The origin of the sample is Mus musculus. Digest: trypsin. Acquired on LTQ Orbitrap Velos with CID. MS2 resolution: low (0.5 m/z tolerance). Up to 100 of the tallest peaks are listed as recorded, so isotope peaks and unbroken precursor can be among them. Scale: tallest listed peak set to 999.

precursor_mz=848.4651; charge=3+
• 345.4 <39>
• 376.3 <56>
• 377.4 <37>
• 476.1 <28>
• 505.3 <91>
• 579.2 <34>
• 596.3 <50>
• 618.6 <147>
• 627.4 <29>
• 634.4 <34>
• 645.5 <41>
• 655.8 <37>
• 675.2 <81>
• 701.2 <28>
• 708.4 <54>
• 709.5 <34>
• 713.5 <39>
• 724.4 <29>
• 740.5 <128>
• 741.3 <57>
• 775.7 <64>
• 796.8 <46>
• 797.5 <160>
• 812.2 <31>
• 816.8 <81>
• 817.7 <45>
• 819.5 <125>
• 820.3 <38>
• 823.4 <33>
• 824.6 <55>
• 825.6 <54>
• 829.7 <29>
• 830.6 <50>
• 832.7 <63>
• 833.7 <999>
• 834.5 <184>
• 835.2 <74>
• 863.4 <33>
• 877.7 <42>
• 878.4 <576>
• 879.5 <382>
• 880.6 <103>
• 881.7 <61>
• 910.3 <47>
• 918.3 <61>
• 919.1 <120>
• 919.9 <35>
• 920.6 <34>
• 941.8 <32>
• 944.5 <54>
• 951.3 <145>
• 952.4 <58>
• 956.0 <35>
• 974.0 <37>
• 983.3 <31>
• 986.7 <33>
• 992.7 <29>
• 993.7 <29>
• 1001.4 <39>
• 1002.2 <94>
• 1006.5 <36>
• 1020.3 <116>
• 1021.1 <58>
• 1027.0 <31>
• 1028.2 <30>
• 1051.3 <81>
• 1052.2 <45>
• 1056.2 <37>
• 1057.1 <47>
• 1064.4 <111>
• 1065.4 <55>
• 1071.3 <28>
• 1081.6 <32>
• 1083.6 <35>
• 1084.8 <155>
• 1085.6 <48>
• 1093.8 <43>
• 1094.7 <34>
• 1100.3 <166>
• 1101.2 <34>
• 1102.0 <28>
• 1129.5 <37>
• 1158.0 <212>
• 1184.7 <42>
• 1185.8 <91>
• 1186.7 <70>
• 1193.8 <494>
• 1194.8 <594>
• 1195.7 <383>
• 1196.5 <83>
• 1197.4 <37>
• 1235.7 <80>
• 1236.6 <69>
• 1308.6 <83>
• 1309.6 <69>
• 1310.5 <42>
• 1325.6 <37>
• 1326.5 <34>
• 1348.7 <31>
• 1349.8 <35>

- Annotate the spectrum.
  {"376.3": "y1 +K[TMT6plex]", "505.3": "y2 +E", "634.4": "y3 +E", "878.4": "y5 +PF", "1235.7": "y6 +K[TMT6plex]", "618.6": "y6^2", "1348.7": "y7 +I", "675.2": "y7^2", "740.5": "y8^2 +M", "1100.3": "y14^2", "579.2": "b3 +[TMT6plex]-DSF", "708.4": "b4 +E", "951.3": "b6 +NE", "1064.4": "b7 +L", "1308.6": "b9 +MI", "833.7": "b10^2 +K[TMT6plex]", "1020.3": "b13^2 +PFE", "1084.8": "b14^2 +E", "879.5": "y5 M+1", "952.4": "b6 M+1", "1065.4": "b7 M+1", "1236.6": "y6 M+1", "1309.6": "b9 M+1"}

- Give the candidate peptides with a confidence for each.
  [TMT6plex]-DSFENELMIK[TMT6plex]PFEEK[TMT6plex] - 0.99

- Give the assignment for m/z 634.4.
  For m/z 634.4, the assignment is y3: the last 3 residues (EEK), charge 1+.

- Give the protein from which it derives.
  Dedicator of cytokinesis protein 10 (Dock10, Q8BZN6), residues 375 to 389.

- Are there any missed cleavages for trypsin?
  It has none.

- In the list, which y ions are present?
  y1, y2, y3, y5, y6, y7, y8 and y14.